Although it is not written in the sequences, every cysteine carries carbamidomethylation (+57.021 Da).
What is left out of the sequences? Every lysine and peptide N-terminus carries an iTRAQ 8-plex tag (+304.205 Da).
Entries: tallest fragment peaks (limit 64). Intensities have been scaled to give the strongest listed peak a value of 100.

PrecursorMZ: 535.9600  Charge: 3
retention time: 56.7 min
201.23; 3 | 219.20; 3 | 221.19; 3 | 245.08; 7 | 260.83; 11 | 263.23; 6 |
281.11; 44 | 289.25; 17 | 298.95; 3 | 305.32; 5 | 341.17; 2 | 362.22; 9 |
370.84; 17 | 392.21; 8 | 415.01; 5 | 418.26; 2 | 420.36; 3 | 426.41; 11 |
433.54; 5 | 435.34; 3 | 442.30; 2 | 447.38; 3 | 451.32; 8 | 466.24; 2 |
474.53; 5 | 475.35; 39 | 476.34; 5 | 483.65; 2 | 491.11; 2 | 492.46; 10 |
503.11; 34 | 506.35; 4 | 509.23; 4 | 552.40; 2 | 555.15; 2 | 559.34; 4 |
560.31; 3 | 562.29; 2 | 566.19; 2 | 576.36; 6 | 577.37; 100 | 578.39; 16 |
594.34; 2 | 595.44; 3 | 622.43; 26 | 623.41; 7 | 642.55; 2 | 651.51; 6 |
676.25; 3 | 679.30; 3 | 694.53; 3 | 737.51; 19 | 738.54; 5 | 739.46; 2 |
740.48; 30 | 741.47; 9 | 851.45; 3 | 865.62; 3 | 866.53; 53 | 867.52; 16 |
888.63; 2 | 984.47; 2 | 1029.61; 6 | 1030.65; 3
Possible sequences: {"GLFDEYGS(-h2o)K": 0.90}
Modified residues: dehydration on S8 | Molecular formula: C60[13C]14H112N16[15N]2O21 | Calculated monoisotopic mass: 1604.8660 Da | Precursor error: -4.9 ppm | Bond coverage: 8 of 8 | Neutral mass: 1604.858 Da | Order not fixed by the main ion series: none
Fragment annotation: y1 at 451.32; y2++ at 260.83; y3 at 577.37; y3++ at 289.25; y4 at 740.48; y4++ at 370.84; y5++ at 435.34; y6 at 984.47; b1 at 362.22; b2 at 475.35; b3 at 622.43; b4 at 737.51; b5 at 866.53; b6 at 1029.61; y5-H2O at 851.45; y5-H2O++ at 426.41; a2 at 447.38; a3 at 594.34; b2 iso1 at 476.34; b3 iso1 at 623.41; b4 iso1 at 738.54; y4 iso1 at 741.47; b5 iso1 at 867.52; b6 iso1 at 1030.65

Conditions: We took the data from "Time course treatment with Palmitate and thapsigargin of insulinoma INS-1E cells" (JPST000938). The biological source of the sample is Rattus rattus. Experimental condition: material: INS-1E insulinoma cells; strain: INS-1E. enzyme=trypsin. Instrument: LTQ Orbitrap Velos; fragmentation: CID. The fragment scans are low resolution (about ±0.5 m/z).